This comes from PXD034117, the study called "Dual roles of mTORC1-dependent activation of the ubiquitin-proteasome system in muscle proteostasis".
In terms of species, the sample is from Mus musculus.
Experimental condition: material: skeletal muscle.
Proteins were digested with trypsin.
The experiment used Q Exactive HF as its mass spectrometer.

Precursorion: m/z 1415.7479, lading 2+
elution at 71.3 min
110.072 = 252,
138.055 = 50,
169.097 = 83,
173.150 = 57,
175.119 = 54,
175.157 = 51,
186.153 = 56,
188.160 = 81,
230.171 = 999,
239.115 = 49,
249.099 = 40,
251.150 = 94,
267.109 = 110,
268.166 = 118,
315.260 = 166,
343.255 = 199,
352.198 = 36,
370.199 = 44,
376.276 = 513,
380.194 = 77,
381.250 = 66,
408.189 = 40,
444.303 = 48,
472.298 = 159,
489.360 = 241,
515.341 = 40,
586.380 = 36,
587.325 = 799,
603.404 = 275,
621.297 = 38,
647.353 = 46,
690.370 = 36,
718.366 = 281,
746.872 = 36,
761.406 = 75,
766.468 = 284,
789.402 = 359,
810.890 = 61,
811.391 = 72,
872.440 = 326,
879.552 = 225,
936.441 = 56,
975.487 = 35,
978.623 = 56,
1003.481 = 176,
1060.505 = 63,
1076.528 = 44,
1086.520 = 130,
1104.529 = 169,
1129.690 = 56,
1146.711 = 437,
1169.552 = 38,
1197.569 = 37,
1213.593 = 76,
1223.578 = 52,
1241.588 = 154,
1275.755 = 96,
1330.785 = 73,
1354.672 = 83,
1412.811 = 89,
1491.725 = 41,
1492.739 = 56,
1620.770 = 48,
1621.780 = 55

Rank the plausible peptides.
(+229.16)-IEDMAM(+15.99)MTHLHEPAVLYNLK(+229.16) - 0.90 / (+229.16)-IEDMAMM(+15.99)THLHEPAVLYNLK(+229.16) - 0.10

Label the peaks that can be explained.
| m/z | ion |
|---|---|
| 110.072 | H immonium |
| 169.097 | int. PA |
| 230.171 | intact tag |
| 239.115 | int. TH |
| 249.099 | int. HE-H2O |
| 251.150 | int. HL |
| 267.109 | int. HE |
| 268.166 | int. PAV |
| 315.260 | a1 |
| 343.255 | b1 |
| 352.198 | int. THL |
| 376.276 | y1 |
| 380.194 | int. LHE |
| 381.250 | int. PAVL |
| 444.303 | a2 |
| 472.298 | b2 |
| 489.360 | y2 |
| 586.380 | y3-NH3 |
| 587.325 | b3 |
| 603.404 | y3 |
| 690.370 | a4 |
| 718.366 | b4 |
| 761.406 | a5 |
| 766.468 | y4 |
| 789.402 | b5 |
| 872.440 | b6-CH4SO |
| 879.552 | y5 |
| 936.441 | b6 |
| 978.623 | y6 |
| 1003.481 | b7-CH4SO |
| 1104.529 | b8-CH4SO |
| 1129.690 | y8-NH3 |
| 1146.711 | y8 |
| 1241.588 | b9-CH4SO |
| 1275.755 | y9 |
| 1354.672 | b10-CH4SO |
| 1412.811 | y10 |
| 1491.725 | b11-CH4SO |
| 1492.739 | b11-CH4SO iso1 |
| 1620.770 | b12-CH4SO |
| 1621.780 | b12-CH4SO iso1 |

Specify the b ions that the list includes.
b1, b2, b3, b4, b5 and b6.

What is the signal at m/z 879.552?
At m/z 879.552 the ion is y5, which denotes the last 5 residues (LYNLK), charge 1+.

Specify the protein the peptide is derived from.
Myosin-2 (Myh2, G3UW82), residues 88 to 107; it is shared, with other genes numbering 3.

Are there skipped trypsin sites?
No missed sites.